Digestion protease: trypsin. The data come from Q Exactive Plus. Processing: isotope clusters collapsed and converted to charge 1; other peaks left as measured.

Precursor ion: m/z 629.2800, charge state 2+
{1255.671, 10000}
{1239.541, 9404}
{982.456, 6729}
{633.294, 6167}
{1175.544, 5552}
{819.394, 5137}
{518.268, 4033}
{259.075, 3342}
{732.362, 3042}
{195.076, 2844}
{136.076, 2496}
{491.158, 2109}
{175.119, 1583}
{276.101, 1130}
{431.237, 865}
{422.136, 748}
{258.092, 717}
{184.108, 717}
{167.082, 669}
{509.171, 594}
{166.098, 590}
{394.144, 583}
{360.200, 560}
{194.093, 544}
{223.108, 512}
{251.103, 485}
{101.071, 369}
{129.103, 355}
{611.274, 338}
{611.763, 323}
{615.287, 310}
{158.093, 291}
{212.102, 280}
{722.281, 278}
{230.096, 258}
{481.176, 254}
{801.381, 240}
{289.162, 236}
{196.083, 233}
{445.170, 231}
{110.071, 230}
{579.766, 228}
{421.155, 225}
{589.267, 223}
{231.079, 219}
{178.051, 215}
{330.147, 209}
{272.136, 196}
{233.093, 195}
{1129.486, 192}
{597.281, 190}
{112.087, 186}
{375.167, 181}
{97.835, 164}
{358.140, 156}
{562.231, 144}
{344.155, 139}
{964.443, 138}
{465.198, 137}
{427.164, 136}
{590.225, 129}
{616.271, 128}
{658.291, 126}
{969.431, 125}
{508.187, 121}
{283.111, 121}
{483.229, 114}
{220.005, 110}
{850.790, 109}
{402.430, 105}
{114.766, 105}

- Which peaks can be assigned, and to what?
  175.12  y_1 +R
289.16  y_2 +N
360.20  y_3 +A
431.24  y_4 +A
518.27  y_5 +S
633.29  y_6 +D
732.36  y_7 +V
819.39  y_8 +S
982.46  y_9 +Y
1129.49  y_10 +M[+15.9949]
276.10  b_2 +QM[+15.9949]
158.09  y_1-NH3
272.14  y_2-NH3
615.29  y_6-H2O
616.27  y_6-NH3
801.38  y_8-H2O
964.44  y_9-H2O
212.10  b_2-CH4SO
258.09  b_2-H2O
259.08  b_2-NH3
375.17  b_3-CH4SO
421.16  b_3-H2O
422.14  b_3-NH3
508.19  b_4-H2O
509.17  b_4-NH3
722.28  b_6-H2O
101.07  a_1
597.28  p-CH4SO(2+)
223.11  int(YS-CO)
233.09  int(YS-H2O)
251.10  int(YS)
344.16  int(SAAN)
465.20  int(YSVD)
112.09  immonium R-NH3
136.08  immonium Y

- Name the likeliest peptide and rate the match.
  {"QM[+15.9949]YSVDSAANR": 0.99}

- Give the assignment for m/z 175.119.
  At m/z 175.119 the ion is y_1, which denotes the last residue (R), charge 1+.

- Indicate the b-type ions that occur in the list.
  b2.

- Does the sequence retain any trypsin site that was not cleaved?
  None.

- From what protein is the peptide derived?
  Acetyltransferase PA5475 (PA5475, Q9HT95), residues 147 to 157.